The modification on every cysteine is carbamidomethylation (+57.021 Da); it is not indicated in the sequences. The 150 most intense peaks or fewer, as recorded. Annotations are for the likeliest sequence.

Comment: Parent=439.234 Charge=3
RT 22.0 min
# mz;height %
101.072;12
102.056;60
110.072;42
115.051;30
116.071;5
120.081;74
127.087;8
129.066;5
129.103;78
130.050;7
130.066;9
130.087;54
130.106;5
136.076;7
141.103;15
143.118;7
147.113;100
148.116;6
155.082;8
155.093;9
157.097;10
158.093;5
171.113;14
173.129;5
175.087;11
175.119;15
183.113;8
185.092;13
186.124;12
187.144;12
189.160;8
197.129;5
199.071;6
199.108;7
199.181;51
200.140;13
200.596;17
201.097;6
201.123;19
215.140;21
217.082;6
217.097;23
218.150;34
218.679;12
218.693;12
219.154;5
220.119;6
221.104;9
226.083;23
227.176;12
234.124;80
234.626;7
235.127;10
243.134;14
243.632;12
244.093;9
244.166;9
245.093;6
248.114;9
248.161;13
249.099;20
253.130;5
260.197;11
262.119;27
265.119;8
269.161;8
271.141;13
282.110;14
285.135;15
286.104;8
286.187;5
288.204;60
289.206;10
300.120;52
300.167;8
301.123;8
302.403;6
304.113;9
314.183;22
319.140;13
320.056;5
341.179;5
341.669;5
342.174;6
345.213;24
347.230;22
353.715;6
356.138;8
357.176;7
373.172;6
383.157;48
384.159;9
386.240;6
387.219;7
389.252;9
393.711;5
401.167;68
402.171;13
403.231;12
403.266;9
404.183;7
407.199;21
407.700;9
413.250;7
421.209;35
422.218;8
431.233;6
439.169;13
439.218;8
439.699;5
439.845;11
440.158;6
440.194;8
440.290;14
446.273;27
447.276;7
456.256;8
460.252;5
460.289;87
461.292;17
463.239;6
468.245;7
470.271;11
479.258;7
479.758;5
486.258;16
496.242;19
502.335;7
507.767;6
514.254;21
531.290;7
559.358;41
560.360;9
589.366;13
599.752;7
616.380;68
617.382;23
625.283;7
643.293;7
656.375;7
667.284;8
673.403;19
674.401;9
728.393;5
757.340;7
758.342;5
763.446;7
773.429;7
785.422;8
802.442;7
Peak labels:
y1	147.113
y2	218.150
y3	460.289
y4	559.358
y5	673.403
y6	802.442
b2	185.092
b3	300.120
b4	401.167
b5	514.254
b6	643.293
b7	757.340
y1-H2O	129.103
y1-NH3	130.087
y2-H2O	200.140
y2-NH3	201.123
y5-NH3	656.375
y6-NH3	785.422
b3-H2O	282.110
b4-H2O	383.157
b5-H2O	496.242
b6-H2O	625.283
a2	157.097
a4	373.172
a5	486.258
int. SDT-H2O	286.104
int. SDT	304.113
int. IEN	357.176
int. VK[+114.0429]A	413.250
int. NVK[+114.0429]	456.256
E immonium	102.056
y1 iso1	148.116
y2 iso1	219.154
b3 iso1	301.123
b4-H2O iso1	384.159
b4 iso1	402.171
y3 iso1	461.292
y4 iso1	560.360
y5 iso1	674.401
b7 iso1	758.342
Candidates, best first:
- PSDTIENVK[+114.0429]AK: confident, 99%
Modified residues: a diglycine remnant of ubiquitin on K9
Theoretical neutral mass: 1314.6779 Da
Share of listed intensity explained: 39%
Bond coverage: 9 of 10
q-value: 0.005
Termini: one end was not made by the enzyme
Residues whose order the peaks leave open: P1-S2

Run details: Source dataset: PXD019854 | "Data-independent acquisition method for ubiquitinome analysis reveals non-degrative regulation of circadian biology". Sample origin: Homo sapiens. Sample conditions: strain: U2OS; material: cells; treatment: MG132 (proteasome inhibitor); dose: 10 µM; time: 4 h; medium: DMEM with 10% fetal bovine serum; extract: diGly (K-ε-GG) antibody enrichment; fraction: pool P1. Proteolysis: trypsin. Fragmentation was carried out by HCD, with Q Exactive as the instrument.